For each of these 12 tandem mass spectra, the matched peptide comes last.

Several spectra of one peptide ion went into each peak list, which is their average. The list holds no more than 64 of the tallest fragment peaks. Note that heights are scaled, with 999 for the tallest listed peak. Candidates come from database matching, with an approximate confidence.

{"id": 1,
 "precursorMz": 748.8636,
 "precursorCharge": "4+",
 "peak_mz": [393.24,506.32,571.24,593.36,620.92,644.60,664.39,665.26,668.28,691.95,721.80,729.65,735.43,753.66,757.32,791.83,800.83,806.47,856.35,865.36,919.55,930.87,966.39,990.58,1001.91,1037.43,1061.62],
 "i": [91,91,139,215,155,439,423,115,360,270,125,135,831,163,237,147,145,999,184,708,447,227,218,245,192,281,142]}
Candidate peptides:
#1 RPVTEC(+57.02)HSC(+57.02)SDLASEMAAALAAASIVFK, almost certain
Elemental formula: C126H206N36O42S3
Bond coverage: 15 of 27
Fragment matches: {"y8": 806.47, "y7": 735.43, "b15^2+": 865.36, "y9": 919.55, "b17^3+": 644.60, "y6": 664.39, "b18^3+": 668.28, "b19^2+": 1037.43, "b19^3+": 691.95, "y10": 990.58, "b13^2+": 757.32, "b16^2+": 930.87, "b17^2+": 966.39, "y5": 593.36, "b18^2+": 1001.91, "b15-H2O^2+": 856.35, "b16^3+": 620.92, "b14-H2O^2+": 791.83, "b14^2+": 800.83, "y11": 1061.62, "b20^3+": 729.65, "b12^2+": 721.80, "b11^2+": 665.26, "y4": 506.32, "y3": 393.24}

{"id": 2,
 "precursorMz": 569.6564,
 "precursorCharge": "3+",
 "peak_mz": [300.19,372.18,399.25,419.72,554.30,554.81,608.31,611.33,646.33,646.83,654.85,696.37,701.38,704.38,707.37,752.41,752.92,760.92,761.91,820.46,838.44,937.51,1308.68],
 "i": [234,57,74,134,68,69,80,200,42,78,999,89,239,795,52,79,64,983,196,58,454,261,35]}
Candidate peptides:
#1 SVLVSNGLVHGQLLDR, almost certain
Elemental formula: C74H127N23O23
Bond coverage: 8 of 15
Fragment matches: {"y12^2+": 654.85, "y14^2+": 760.92, "y13^2+": 704.38, "y7": 838.44, "y8": 937.51, "y6": 701.38, "b3": 300.19, "y11^2+": 611.33, "y7^2+": 419.72, "b4": 399.25, "y10^2+ isotope": 554.81, "y10^2+": 554.30, "int SNGL": 372.18, "y12-NH3^2+": 646.33, "y12": 1308.68}

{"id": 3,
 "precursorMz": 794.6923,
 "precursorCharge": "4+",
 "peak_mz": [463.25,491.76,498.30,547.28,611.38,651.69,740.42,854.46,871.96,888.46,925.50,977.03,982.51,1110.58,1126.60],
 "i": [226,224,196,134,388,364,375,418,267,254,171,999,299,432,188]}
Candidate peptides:
#1 RVEILENAGQLPLAYVLAVTHGLTEIAER, highly likely
Elemental formula: C142H235N39O43
Bond coverage: 10 of 28
Fragment matches: {"y18^2+": 977.03, "b10": 1110.58, "b7": 854.46, "b5": 611.38, "b6": 740.42, "y18^3+": 651.69, "b9": 982.51, "y16^2+": 871.96, "y8": 888.46, "b8^2+": 463.25, "b9^2+": 491.76, "b4": 498.30, "b8": 925.50, "b10-NH3^2+": 547.28}

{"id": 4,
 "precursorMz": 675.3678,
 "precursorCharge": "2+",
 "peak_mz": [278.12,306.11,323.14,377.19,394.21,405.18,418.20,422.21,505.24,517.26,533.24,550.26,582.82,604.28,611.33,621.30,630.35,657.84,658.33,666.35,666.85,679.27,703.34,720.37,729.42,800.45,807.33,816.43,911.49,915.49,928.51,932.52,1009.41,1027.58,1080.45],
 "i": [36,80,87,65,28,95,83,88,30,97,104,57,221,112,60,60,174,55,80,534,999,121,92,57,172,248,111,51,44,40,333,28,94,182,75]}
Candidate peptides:
#1 QGHVQAVIVGADR, almost certain
Elemental formula: C57H96N20O18
Bond coverage: 9 of 12
Fragment matches: {"precursor-NH3^2+": 666.85, "precursor-H2O^2+": 666.35, "y9": 928.51, "y8": 800.45, "y11^2+": 582.82, "y10": 1027.58, "y6": 630.35, "y7": 729.42, "b6-NH3": 604.28, "b5-NH3": 533.24, "y5": 517.26, "b4-NH3": 405.18, "b7-NH3": 703.34, "b4": 422.21, "b3": 323.14, "y4": 418.20, "b3-NH3": 306.11, "y12^2+": 611.33, "b6": 621.30, "b7": 720.37, "b5": 550.26, "b8-NH3": 816.43, "y9-NH3": 911.49, "b9-NH3": 915.49, "a4": 394.21, "b9": 932.52}

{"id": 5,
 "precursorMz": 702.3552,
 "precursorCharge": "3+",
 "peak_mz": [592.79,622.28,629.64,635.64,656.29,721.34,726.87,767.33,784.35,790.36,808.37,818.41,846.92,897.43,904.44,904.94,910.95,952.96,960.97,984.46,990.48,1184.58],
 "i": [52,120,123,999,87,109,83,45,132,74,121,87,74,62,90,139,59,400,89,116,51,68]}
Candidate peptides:
#1 SLPDGPSPAVSLSLQDEGAHK, highly likely
Elemental formula: C90H145N25O33
Bond coverage: 9 of 20
Fragment matches: {"y19^3+": 635.64, "y19^2+": 952.96, "y18^2+ isotope": 904.94, "y7": 784.35, "y9": 984.46, "y18^2+": 904.44, "y16^2+": 818.41, "y6": 656.29, "y17^2+": 846.92, "y11": 1184.58, "y8": 897.43, "y11^2+": 592.79, "b11-H2O": 990.48, "y7-NH3": 767.33}

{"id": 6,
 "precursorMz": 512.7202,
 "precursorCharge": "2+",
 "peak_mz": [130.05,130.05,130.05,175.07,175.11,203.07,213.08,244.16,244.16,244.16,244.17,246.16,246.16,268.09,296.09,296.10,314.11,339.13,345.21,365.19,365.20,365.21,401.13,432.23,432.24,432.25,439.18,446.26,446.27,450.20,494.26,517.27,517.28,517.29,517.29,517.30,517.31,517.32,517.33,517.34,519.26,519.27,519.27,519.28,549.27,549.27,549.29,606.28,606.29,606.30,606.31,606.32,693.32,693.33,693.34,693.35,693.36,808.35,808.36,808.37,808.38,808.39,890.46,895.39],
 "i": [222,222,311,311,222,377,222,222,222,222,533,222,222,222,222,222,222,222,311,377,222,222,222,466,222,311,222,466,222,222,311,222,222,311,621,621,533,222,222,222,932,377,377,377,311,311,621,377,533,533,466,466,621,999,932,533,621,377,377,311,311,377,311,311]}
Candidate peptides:
#1 (+42.01)-SSDSSSWAR, almost certain
Elemental formula: C41H61N13O18
Bond coverage: 7 of 8
Fragment matches: {"y6": 693.33, "y5": 606.30, "y3": 432.23, "y4": 519.27, "y7": 808.36, "y8": 895.39, "b1": 130.05, "y2": 246.16, "b4-H2O": 401.13}

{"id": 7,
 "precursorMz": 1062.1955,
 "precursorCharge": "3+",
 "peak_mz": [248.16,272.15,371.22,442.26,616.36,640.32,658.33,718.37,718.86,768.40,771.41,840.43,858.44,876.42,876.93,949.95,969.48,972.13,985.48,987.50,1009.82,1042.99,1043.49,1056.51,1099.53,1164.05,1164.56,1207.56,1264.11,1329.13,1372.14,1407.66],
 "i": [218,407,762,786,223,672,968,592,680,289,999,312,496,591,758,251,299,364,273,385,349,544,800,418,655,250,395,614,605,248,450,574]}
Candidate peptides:
#1 SALVASELSEIDAFGC(+57.02)VPHDIEEVTPGITK, highly likely
Elemental formula: C139H222N34O49S
Bond coverage: 14 of 29
Fragment matches: {"b8": 771.41, "b7": 658.33, "y19^2+ isotope": 1043.49, "b5": 442.26, "b4": 371.22, "y16^2+ isotope": 876.93, "y13^2+ isotope": 718.86, "b7-H2O": 640.32, "y20^2+": 1099.53, "y22^2+": 1207.56, "y23^2+": 1264.11, "y13^2+": 718.37, "y16^2+": 876.42, "y26^2+": 1407.66, "y19^2+": 1042.99, "b9": 858.44, "y25^2+": 1372.14, "precursor-NH3^3+": 1056.51, "b3": 272.15, "y21^2+ isotope": 1164.56, "b10": 987.50, "b9-H2O": 840.43, "b10-H2O": 969.48, "y18^2+": 985.48, "y17^2+": 949.95, "y21^2+": 1164.05, "y6": 616.36, "y2": 248.16}

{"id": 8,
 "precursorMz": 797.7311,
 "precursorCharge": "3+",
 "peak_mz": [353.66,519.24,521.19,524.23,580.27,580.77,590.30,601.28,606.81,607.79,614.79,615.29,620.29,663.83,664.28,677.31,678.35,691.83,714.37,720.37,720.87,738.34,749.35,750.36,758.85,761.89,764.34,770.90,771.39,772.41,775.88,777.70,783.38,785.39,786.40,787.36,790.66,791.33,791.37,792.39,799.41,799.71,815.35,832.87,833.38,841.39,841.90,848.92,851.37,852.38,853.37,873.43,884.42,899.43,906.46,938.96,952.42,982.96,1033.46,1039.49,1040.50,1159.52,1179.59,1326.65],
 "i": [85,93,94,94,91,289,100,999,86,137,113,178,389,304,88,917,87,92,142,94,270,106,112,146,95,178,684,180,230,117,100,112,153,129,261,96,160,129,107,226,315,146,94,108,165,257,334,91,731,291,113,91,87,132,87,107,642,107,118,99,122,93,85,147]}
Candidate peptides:
#1 SNIISSHPITEFLTSSGTSAGER, highly likely
Elemental formula: C101H163N29O38
Bond coverage: 9 of 22
Fragment matches: {"y7": 677.31, "y9": 851.37, "y8": 764.34, "y10": 952.42, "y6": 620.29, "b12^2+": 663.83, "y9 isotope": 852.38, "b14^2+ isotope": 771.39, "b14^2+": 770.90, "b14-H2O^2+": 761.89, "y9-H2O": 833.38, "b12": 1326.65, "y9 2nd isotope": 853.37, "y18^2+": 938.96, "b11^2+": 590.30, "b13^2+": 720.37, "y5": 519.24, "b16-H2O^2+": 848.92, "b11": 1179.59}

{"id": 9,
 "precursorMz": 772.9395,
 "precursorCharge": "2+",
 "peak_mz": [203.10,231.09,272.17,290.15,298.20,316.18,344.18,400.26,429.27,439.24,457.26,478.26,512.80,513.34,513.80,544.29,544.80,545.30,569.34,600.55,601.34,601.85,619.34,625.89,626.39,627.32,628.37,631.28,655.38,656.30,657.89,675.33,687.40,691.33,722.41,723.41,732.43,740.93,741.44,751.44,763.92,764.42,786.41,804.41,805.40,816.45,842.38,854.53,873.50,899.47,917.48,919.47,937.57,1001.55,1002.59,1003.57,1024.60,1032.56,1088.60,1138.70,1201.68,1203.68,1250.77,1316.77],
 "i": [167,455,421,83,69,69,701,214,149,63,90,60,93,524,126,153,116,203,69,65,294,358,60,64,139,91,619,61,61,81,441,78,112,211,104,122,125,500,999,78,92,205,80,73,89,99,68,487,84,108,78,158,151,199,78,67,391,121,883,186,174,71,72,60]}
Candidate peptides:
#1 TELISM(+15.99)LLDLKPR, almost certain
Elemental formula: C68H121N17O21S
Bond coverage: 11 of 12
Fragment matches: {"y6": 741.44, "y9": 1088.60, "b3": 344.18, "y5": 628.37, "y4": 513.34, "precursor-CH4SO^2+": 740.93, "y7": 854.53, "b2": 231.09, "y11^2+": 657.89, "y2": 272.17, "y9-CH4SO": 1024.60, "y10^2+ isotope": 601.85, "y10^2+": 601.34, "y3": 400.26, "b6": 691.33, "precursor-NH3^2+": 764.42, "y8": 1001.55, "y10": 1201.68, "a2": 203.10, "b5": 544.29, "y8-CH4SO": 937.57, "a4": 429.27, "y9^2+": 544.80, "b8-H2O": 899.47, "y12^2+": 722.41, "y9-CH4SO^2+": 512.80, "precursor-H2O^2+": 763.92, "b6-CH4SO": 627.32, "b4": 457.26, "b7-H2O": 786.41, "b8": 917.48, "b7": 804.41, "y11-CH4SO": 1250.77, "a3": 316.18, "y10-CH4SO^2+": 569.34, "y11-CH4SO^2+": 625.89, "b4-H2O": 439.24}

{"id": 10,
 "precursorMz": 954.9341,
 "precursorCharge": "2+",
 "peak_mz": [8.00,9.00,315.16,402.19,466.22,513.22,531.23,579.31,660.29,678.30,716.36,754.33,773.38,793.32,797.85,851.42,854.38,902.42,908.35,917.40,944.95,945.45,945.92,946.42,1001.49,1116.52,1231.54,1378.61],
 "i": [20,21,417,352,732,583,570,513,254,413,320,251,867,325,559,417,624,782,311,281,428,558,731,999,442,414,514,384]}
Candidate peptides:
#1 SNLSEFDDVEGHLGFDK, almost certain
Elemental formula: C83H121N21O31
Bond coverage: 12 of 16
Fragment matches: {"precursor-NH3^2+": 946.42, "y7": 773.38, "y8": 902.42, "y4": 466.22, "precursor-H2O^2+": 945.92, "y15^2+": 854.38, "b5-H2O": 513.22, "b5": 531.23, "y14^2+": 797.85, "y11": 1231.54, "y5": 579.31, "y9": 1001.49, "b3": 315.16, "y10": 1116.52, "b6": 678.30, "y12": 1378.61, "b4": 402.19, "b7": 793.32, "y6": 716.36, "b8": 908.35, "b6-H2O": 660.29, "y13^2+": 754.33}

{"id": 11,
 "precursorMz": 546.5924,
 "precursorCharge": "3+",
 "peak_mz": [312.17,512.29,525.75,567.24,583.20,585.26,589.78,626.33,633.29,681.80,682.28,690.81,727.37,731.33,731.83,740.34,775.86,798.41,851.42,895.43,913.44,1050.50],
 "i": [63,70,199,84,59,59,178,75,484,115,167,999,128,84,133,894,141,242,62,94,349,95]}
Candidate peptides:
#1 SAVDSGAHN(+0.98)ATNSLHR, almost certain
Elemental formula: C65H104N24O26
Bond coverage: 12 of 15
Fragment matches: {"y13^2+": 690.81, "y14^2+": 740.34, "y12^2+": 633.29, "y8": 913.44, "y7": 798.41, "y9^2+": 525.75, "y11^2+": 589.78, "y15^2+": 775.86, "y14-NH3^2+": 731.83, "y6": 727.37, "y13-H2O^2+": 681.80, "y9": 1050.50, "y8-H2O": 895.43, "y14-H2O^2+": 731.33, "y5": 626.33, "y4": 512.29, "y2": 312.17}

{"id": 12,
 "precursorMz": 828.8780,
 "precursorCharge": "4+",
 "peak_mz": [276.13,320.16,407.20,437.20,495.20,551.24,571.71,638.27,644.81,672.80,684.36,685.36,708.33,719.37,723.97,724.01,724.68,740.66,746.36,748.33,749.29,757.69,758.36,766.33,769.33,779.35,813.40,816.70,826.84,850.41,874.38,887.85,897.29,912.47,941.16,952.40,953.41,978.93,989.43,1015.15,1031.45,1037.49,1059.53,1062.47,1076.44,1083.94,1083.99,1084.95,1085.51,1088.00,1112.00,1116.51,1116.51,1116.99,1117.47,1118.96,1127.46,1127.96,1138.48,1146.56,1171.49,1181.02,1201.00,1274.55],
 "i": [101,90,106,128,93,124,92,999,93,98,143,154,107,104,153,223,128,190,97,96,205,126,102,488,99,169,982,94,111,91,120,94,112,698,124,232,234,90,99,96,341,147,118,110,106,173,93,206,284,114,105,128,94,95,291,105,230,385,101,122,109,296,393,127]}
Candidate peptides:
#1 RPSLTEEVFSDGWFHTGDIGEWQSN(+0.98)GTMK, highly likely
Elemental formula: C146H210N38O49S
Bond coverage: 12 of 28
Fragment matches: {"y6": 638.27, "b7": 813.40, "b8": 912.47, "y7": 766.33, "y21^2+": 1201.00, "y20^2+ isotope": 1127.96, "b18^2+": 1031.45, "b21^2+": 1181.02, "y8 isotope": 953.41, "y8": 952.40, "y20^2+": 1127.46, "y7-NH3": 749.29, "y19^2+": 1083.94, "b6": 684.36, "y5": 551.24, "b10": 1146.56, "b9": 1059.53, "b19^2+": 1088.00, "b7^2+": 407.20, "y20-NH3^2+": 1118.96, "y5^2+": 276.13, "y10": 1138.48, "y17-NH3^2+": 989.43, "y7-H2O": 748.33, "b20^2+": 1116.51}

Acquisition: This sample is of Zea mays origin. Fragmentation technique: CID.